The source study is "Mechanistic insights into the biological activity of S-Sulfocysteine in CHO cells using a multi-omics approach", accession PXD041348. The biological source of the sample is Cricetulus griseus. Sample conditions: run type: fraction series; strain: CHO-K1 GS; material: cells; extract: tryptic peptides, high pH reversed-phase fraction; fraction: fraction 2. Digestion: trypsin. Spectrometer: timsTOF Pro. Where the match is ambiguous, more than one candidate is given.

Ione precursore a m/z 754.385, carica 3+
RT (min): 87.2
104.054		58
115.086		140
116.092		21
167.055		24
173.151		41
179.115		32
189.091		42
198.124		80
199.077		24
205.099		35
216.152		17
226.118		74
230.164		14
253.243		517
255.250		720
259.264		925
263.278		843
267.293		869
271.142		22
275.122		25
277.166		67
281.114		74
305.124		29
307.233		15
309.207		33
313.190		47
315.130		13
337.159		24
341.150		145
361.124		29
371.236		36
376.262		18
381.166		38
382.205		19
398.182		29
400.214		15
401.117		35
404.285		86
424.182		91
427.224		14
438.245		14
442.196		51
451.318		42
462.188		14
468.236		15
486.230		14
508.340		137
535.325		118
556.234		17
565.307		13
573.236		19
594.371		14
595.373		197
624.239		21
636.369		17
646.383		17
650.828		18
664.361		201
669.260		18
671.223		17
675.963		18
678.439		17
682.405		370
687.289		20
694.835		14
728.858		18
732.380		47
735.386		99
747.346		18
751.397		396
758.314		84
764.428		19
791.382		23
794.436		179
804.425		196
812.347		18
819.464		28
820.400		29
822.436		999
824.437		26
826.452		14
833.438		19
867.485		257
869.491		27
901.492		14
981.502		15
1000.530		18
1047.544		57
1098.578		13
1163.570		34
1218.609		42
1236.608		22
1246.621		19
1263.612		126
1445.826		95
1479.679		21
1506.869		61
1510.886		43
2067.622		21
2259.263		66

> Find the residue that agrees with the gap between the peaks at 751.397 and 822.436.
The difference is 71.039, which corresponds to alanine (A), residue mass 71.037.

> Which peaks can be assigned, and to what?
mz,ion
104.054,imm. M
404.285,b1
442.196,int(PQDT)
451.318,y1
508.340,y2
535.325,b2
573.236,int(PQDTM)
595.373,y3
636.369,a3
664.361,b3
682.405,y4
751.397,b4
794.436,a5
804.425,b5-H2O
822.436,b5
867.485,y6
981.502,y7-NH3
1047.544,b7
1263.612,b9

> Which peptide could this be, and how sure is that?
[TMTpro]-VMESAPQDTMNASSGK[TMTpro]
Conf.: 99%

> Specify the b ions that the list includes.
b1, b2, b3, b4, b5, b7 and b9.

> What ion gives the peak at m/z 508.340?
At m/z 508.340: y2, corresponding to the last 2 residues (GK), charge 1+.